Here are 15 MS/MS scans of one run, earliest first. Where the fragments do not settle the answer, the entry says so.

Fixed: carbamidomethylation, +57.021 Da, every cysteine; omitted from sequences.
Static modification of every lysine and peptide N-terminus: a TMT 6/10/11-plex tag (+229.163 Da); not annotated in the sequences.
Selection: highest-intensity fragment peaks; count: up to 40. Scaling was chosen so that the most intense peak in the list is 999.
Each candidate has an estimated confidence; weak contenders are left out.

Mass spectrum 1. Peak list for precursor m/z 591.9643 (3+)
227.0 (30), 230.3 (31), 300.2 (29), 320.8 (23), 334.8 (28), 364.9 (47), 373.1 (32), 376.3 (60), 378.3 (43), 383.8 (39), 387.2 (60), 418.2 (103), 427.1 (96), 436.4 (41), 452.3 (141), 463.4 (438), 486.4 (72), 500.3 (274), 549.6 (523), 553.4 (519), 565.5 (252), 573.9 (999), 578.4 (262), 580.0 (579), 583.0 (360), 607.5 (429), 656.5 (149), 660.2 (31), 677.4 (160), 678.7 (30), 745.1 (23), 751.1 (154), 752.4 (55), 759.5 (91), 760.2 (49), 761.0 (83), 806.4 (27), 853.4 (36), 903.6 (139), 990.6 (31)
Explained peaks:
- 300.2: b_4-H3PO4^2+
- 320.8: b_3^2+
- 376.3: y_1
- 387.2: b_6-H3PO4^2+
- 427.1: b_6-H2O^2+
- 452.3: y_6^2+
- 463.4: y_2
- 500.3: b_8-H3PO4^2+
- 549.6: b_8^2+
- 578.4: y_3
- 607.5: b_10-H3PO4^2+
- 656.5: b_10^2+
- 677.4: y_4
- 806.4: y_5
- 853.4: b_6-H2O
- 903.6: y_6
- 990.6: y_7
Best candidate: SRS[+79.9663]GSSPEVDSK
Certainty: tentative
Other contenders: S[+79.9663]RSGSSPEVDSK, tentative

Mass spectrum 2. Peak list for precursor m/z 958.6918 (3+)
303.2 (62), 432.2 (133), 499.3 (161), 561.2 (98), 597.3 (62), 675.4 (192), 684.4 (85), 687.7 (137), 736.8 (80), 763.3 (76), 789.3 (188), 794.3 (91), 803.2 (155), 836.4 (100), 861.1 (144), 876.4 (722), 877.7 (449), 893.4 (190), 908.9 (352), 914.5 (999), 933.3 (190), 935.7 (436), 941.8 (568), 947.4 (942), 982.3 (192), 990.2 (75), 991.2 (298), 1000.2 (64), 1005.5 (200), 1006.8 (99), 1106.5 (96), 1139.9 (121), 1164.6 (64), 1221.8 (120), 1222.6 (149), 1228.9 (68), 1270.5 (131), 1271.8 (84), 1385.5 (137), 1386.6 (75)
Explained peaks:
- 303.2: y_2
- 432.2: y_3
- 499.3: b_3-H3PO4
- 561.2: y_4
- 597.3: b_3
- 675.4: y_5
- 687.7: b_11-H3PO4^2+
- 763.3: b_5-H2O
- 789.3: y_6
- 803.2: y_13^2+
- 876.4: y_7
- 935.7: b_14^2+
- 941.8: y_16-H3PO4^2+
- 990.2: y_16^2+
- 1000.2: b_15^2+
- 1005.5: y_8
- 1106.5: y_9
- 1221.8: b_19^2+
- 1270.5: b_9
- 1385.5: b_10
- 1386.6: b_10 isotope
Best candidate: EAS[+79.9663]PSNSCQDST[+79.9663]DTESNNEEQR
Certainty: tentative
Other contenders: EAS[+79.9663]PSNSCQDS[+79.9663]TDTESNNEEQR, speculative; EAS[+79.9663]PSNSCQDSTDT[+79.9663]ESNNEEQR, speculative; EAS[+79.9663]PS[+79.9663]NSCQDSTDTESNNEEQR, speculative

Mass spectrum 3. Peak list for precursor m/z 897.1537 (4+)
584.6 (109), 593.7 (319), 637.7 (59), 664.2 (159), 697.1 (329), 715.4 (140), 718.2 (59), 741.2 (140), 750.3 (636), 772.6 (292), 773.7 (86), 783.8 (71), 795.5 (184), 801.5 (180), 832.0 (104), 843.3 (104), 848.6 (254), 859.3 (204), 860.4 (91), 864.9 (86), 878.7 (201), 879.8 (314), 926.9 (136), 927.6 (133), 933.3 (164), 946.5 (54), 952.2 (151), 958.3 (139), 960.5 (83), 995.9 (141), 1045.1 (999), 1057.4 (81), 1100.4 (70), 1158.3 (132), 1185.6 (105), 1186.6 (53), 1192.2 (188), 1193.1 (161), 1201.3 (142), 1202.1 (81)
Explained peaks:
- 593.7: y_11^2+
- 715.4: y_6
- 772.6: y_7
- 773.7: y_7 isotope
- 801.5: b_5-NH3 or b_19^3+
- 859.3: y_8
- 860.4: y_8 isotope
- 960.5: y_9
- 1185.6: y_11
- 1186.6: y_11 isotope
- 1192.2: b_19-H2O^2+
- 1201.3: b_19^2+
Best candidate: RSSEEVDGQHPAQEEVPES[+79.9663]PQTSGPEAENR
Certainty: tentative
Other contenders: none close

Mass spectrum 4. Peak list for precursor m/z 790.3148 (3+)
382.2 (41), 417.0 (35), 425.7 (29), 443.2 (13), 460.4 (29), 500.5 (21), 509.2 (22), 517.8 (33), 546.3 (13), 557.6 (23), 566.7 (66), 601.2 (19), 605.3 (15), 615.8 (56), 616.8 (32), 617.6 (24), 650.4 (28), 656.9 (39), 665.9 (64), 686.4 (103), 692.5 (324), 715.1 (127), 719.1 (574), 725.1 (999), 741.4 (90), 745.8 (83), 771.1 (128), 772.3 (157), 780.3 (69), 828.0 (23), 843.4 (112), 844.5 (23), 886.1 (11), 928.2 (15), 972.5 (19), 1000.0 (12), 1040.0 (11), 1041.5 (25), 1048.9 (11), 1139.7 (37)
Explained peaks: none
Best candidate: none found

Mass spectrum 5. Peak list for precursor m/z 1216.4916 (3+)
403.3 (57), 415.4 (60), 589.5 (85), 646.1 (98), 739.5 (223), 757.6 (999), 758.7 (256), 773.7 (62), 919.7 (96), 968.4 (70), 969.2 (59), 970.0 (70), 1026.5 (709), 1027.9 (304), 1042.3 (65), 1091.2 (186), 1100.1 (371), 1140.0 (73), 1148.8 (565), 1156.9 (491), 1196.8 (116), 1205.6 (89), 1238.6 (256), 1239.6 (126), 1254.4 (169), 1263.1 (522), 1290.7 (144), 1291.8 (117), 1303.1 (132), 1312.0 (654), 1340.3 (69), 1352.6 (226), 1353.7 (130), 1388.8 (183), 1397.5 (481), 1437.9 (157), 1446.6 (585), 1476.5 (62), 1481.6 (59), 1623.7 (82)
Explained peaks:
- 403.3: y_5
- 415.4: b_2
- 589.5: y_6
- 646.1: b_10^2+
- 757.6: y_8
- 758.7: y_8 isotope
- 773.7: b_13-H3PO4^2+
- 919.7: b_15-H3PO4^2+
- 968.4: b_15^2+
- 1026.5: y_11
- 1042.3: b_17-H3PO4^2+
- 1091.2: b_17^2+
- 1148.8: b_18^2+
- 1156.9: b_19-H3PO4^2+
- 1196.8: b_19-H2O^2+
- 1205.6: b_19^2+
- 1238.6: y_13
- 1239.6: y_13 isotope
- 1254.4: b_20^2+
- 1290.7: b_10
- 1291.8: b_10 isotope
- 1340.3: b_22^2+
- 1352.6: y_14
- 1353.7: y_14 isotope
- 1388.8: b_23^2+
- 1397.5: b_24-H3PO4^2+
- 1476.5: b_12
- 1481.6: b_26-H3PO4^2+
Best candidate: GQPGPNHEEDADS[+79.9663]YENMDNPDGPDPAWGGGGR
Certainty: fair
Other contenders: GQPGPNHEEDADSY[+79.9663]ENMDNPDGPDPAWGGGGR, speculative

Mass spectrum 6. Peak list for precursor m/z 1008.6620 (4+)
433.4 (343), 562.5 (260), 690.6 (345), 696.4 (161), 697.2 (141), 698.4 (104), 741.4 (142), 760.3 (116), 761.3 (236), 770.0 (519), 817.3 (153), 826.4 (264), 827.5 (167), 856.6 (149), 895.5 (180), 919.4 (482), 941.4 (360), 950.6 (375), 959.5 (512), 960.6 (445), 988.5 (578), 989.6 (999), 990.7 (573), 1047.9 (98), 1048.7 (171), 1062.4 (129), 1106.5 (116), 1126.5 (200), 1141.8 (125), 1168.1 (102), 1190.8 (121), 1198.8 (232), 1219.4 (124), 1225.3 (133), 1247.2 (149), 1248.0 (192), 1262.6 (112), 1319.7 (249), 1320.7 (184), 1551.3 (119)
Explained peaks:
- 433.4: y_2
- 562.5: y_3
- 690.6: y_4
- 741.4: y_12^2+
- 761.3: y_5
- 770.0: y_13^2+
- 856.6: b_15-H3PO4^2+
- 919.4: y_7
- 959.5: b_9-H3PO4
- 1047.9: y_18^2+
- 1048.7: y_8
- 1126.5: b_10-H3PO4 or b_19^2+
- 1198.8: b_21-H3PO4^2+
- 1262.6: b_23-H3PO4^2+
Best candidate: EGGGDS[+79.9663]SASS[+79.9663]PTEEEQEQGEIGACSDEGTAQEGK
Certainty: speculative
Other contenders: EGGGDSS[+79.9663]ASS[+79.9663]PTEEEQEQGEIGACSDEGTAQEGK, speculative; EGGGDSSAS[+79.9663]S[+79.9663]PTEEEQEQGEIGACSDEGTAQEGK, speculative

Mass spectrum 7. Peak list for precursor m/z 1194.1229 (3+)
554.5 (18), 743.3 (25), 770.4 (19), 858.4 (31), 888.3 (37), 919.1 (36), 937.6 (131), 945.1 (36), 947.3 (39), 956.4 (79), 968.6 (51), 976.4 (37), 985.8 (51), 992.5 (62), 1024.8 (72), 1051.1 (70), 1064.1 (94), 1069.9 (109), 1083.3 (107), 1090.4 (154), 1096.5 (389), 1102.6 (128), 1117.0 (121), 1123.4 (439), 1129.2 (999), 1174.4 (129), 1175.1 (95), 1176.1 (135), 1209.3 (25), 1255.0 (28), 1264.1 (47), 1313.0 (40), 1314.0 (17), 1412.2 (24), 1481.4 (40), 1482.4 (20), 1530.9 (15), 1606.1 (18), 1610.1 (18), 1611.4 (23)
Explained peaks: none
Best candidate: no peptide assigned

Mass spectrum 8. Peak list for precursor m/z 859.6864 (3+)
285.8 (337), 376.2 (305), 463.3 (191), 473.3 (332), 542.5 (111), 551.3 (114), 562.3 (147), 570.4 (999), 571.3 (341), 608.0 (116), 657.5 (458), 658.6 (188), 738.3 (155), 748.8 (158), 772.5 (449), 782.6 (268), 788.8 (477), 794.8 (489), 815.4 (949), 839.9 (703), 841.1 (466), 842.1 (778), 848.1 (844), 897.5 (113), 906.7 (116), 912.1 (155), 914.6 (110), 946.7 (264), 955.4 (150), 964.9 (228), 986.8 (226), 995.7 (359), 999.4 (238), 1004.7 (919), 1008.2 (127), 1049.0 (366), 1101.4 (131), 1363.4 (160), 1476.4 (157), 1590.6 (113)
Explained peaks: none
Best candidate: no confident match

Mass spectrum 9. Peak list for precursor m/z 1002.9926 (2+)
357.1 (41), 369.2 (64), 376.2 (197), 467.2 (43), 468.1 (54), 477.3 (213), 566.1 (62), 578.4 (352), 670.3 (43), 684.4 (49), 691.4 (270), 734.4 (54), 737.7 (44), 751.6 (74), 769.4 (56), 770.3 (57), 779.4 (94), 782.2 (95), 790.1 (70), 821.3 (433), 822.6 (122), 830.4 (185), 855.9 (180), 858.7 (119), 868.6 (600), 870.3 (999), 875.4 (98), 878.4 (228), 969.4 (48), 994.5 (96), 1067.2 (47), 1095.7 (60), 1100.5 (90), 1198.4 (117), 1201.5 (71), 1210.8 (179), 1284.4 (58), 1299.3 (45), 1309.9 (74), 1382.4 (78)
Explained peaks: none
Best candidate: none found

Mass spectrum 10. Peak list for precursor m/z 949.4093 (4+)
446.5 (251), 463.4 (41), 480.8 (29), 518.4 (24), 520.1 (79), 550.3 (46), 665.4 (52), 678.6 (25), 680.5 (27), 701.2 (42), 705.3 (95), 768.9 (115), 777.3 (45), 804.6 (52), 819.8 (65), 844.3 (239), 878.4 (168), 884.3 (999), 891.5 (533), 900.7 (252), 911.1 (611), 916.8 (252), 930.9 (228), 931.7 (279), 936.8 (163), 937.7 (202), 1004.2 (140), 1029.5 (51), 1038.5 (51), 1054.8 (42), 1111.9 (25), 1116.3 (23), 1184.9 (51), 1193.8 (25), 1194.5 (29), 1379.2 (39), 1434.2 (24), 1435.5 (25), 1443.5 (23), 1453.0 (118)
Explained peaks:
- 446.5: y_6^2+
- 463.4: y_2
- 550.3: y_3
- 665.4: y_4
- 680.5: b_4
- 768.9: y_12^2+
- 891.5: y_6
- 1038.5: y_7
- 1184.9: b_20-H2O^2+
- 1379.2: b_24^2+
- 1453.0: b_25^2+
Best candidate: TDSFSSM[+15.9949]TSDSDTTS[+79.9663]PTGQQPSDAFPEDSSK
Certainty: speculative
Other contenders: TDSFS[+79.9663]SM[+15.9949]TSDSDTTSPTGQQPSDAFPEDSSK, speculative; TDSFSS[+79.9663]M[+15.9949]TSDSDTTSPTGQQPSDAFPEDSSK, speculative; TDSFSSM[+15.9949]TSDS[+79.9663]DTTSPTGQQPSDAFPEDSSK, speculative

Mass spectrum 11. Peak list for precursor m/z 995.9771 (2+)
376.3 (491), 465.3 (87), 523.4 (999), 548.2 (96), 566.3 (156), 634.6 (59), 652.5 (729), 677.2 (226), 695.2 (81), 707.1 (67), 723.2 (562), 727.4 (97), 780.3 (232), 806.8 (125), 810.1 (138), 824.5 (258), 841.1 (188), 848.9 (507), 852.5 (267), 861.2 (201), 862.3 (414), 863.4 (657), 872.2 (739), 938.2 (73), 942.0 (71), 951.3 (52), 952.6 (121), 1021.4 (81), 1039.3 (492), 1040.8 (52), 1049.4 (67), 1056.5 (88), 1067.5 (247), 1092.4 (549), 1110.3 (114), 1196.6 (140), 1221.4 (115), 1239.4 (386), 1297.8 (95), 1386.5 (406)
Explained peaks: none
Best candidate: none found

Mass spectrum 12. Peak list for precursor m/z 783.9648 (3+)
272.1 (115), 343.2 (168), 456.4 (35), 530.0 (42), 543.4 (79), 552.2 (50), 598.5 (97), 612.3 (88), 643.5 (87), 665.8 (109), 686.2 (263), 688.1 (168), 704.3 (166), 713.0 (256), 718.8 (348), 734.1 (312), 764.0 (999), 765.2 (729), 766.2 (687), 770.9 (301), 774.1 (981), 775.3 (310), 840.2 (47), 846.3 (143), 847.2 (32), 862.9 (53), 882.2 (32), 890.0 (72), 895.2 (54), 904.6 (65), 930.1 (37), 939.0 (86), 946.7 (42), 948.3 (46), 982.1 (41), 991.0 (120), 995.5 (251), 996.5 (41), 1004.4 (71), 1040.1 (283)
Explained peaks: none
Best candidate: none found

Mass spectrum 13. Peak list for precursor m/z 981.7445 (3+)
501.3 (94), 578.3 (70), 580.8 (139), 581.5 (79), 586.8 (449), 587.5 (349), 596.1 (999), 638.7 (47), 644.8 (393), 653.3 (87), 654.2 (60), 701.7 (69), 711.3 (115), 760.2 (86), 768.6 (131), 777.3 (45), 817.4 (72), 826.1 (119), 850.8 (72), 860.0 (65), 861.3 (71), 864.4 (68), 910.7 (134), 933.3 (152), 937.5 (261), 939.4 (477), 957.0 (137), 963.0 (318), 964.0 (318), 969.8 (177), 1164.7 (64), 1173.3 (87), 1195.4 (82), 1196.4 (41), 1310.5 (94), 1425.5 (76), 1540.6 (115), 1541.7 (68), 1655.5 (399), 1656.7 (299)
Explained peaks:
- 501.3: b_3
- 596.1: y_10-H3PO4^2+ or y_9^2+
- 644.8: y_10^2+
- 653.3: y_11-H3PO4^2+
- 711.3: y_12-H3PO4^2+
- 760.2: y_12^2+ or y_19-H2O^3+
- 768.6: y_13-H3PO4^2+
- 777.3: b_5
- 817.4: y_13^2+
- 826.1: y_14-H3PO4^2+
- 864.4: b_6
- 933.3: b_7-H2O
- 1195.4: b_9
- 1196.4: b_9 isotope
- 1310.5: b_10
- 1425.5: b_11
- 1540.6: b_12
- 1541.7: b_12 isotope
- 1655.5: b_13
- 1656.7: b_13 isotope
Best candidate: GVDFESSEDDDDDPFMNTS[+79.9663]SLRR
Certainty: tentative
Other contenders: GVDFESSEDDDDDPFMNTSS[+79.9663]LRR, tentative; GVDFESSEDDDDDPFMNT[+79.9663]SSLRR, speculative

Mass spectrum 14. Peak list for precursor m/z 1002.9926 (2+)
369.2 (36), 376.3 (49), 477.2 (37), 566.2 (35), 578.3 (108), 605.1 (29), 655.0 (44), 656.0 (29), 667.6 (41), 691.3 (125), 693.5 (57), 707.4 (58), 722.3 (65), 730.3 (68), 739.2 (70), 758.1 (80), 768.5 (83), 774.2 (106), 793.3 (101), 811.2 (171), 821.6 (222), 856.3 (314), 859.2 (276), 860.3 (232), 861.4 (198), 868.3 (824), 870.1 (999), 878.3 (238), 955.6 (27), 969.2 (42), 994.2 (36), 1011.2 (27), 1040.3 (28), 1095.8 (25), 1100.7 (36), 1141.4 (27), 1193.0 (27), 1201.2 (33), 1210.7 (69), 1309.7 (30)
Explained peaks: none
Best candidate: unknown

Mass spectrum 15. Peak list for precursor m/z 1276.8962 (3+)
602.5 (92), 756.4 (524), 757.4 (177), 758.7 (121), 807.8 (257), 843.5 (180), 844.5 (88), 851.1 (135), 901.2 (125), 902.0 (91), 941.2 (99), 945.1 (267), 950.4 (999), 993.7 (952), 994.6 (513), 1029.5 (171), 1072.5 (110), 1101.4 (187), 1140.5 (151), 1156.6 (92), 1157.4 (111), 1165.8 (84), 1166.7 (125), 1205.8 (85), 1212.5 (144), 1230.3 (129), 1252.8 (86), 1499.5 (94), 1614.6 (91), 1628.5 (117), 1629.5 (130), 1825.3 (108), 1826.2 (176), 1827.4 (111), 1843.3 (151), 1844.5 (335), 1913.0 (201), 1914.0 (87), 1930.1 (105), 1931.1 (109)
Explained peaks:
- 602.5: y_3
- 756.4: y_5
- 757.4: y_5 isotope
- 758.7: y_11^2+ or y_12-H3PO4^2+
- 843.5: y_6
- 844.5: y_6 isotope
- 851.1: y_13^2+
- 901.2: y_15-H3PO4^2+ or y_14^2+
- 993.7: y_16^2+
- 1029.5: y_17^2+
- 1072.5: y_18^2+
- 1101.4: y_19^2+
- 1140.5: y_9-H3PO4
- 1156.6: b_8 or y_20-H2O^2+
- 1165.8: y_20^2+ or b_21-H3PO4^2+
- 1230.3: y_21^2+
- 1499.5: b_11
- 1614.6: b_28^2+
- 1628.5: b_12
- 1629.5: b_12 isotope
Best candidate: ALS[+79.9663]EEMADTLEEGSASPTSPDYS[+79.9663]LDSPGPEK
Certainty: speculative
Other contenders: ALS[+79.9663]EEMADTLEEGSASPTS[+79.9663]PDYSLDSPGPEK, speculative; ALS[+79.9663]EEMADTLEEGSASPTSPDYSLDS[+79.9663]PGPEK, speculative; ALS[+79.9663]EEMADTLEEGSASPTSPDY[+79.9663]SLDSPGPEK, speculative

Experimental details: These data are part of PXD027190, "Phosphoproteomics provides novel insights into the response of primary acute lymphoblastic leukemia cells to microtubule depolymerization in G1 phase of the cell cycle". Species: Homo sapiens. The study asks which protein expression and phosphorylation changes follow microtubule depolymerization by vincristine in G1-phase primary acute lymphoblastic leukemia cells. Elutriated G1 cells were treated with vehicle or vincristine for 12 h, with or without palbociclib pretreatment to block death induction, in biological triplicate and measured by TMT-multiplexed phosphoproteomics and total proteomics. Sample conditions: strain: ALL-5 primary acute lymphoblastic leukemia cells; material: cells (G1 phase, elutriated); health: acute lymphoblastic leukemia; medium: Iscove's Modified Dulbecco's Medium with supplements; extract: phosphopeptide enriched (TiO2 and Fe-NTA). Protease used: trypsin. Spectra from Orbitrap Fusion Lumos. Fragments were measured at unit resolution, so match them within 0.5 m/z.